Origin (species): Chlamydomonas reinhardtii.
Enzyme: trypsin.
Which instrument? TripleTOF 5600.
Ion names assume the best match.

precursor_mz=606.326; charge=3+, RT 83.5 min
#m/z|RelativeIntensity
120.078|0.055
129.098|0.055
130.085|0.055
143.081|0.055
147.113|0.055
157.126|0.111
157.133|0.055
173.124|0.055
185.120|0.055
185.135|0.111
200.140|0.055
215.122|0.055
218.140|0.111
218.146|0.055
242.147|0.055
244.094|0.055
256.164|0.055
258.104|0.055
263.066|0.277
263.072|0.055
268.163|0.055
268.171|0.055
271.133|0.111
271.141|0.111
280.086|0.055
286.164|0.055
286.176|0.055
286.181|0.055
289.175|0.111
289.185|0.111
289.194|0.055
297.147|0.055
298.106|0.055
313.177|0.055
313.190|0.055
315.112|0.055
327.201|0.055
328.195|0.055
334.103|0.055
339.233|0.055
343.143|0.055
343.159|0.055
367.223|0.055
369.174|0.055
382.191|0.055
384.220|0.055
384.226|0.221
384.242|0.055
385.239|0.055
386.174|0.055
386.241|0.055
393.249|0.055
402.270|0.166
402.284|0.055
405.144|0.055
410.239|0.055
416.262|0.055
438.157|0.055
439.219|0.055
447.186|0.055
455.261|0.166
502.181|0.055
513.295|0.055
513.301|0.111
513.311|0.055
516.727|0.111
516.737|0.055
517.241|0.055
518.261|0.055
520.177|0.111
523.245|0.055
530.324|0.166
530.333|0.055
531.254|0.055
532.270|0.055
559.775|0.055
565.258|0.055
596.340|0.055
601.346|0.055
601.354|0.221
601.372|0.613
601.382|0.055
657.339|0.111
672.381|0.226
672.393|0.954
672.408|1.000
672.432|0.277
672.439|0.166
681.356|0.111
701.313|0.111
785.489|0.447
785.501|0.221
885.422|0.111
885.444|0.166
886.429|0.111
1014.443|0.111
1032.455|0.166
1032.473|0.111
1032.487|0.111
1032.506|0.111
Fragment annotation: 147.113 y1 +K | 218.146 y2 +A | 289.185 y3 +A | 402.270 y4 +I | 530.333 y5 +Q | 601.372 y6 +A | 672.408 y7 +A | 785.489 y8 +I | 393.249 y8²⁺ | 286.176 b3 +IAT | 385.239 b4 +V | 513.301 b5 +Q | 885.422 b9 | 1032.473 b10 +M(ox) | 130.085 y1-NH3 | 200.140 y2-H2O | 328.195 y7-NH3²⁺ | 268.163 b3-H2O | 681.356 b7-H2O | 1014.443 b10-H2O | 157.133 a2 | 256.164 internal IAA | 271.141 internal AAQ | 313.190 internal AQI | 343.159 internal VQD | 384.226 internal IAAQ | 405.144 internal AADM(ox) | 886.429 b9 iso1
Call: IATVQDAADM(ox)IAAQIAAK
Match probability: 0.99
PTMs: oxidation on M10 | Elemental formula: C77H133N21O27S | Calculated mass: 1815.9400 Da | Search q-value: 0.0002 | Protein: Acyl carrier protein (CHLRE_13g577100v5, Q6UKY5) | Residues: 98-115 | Organism: Chlamydomonas reinhardtii | Stretches of unproven order: I1-T3, D6-D9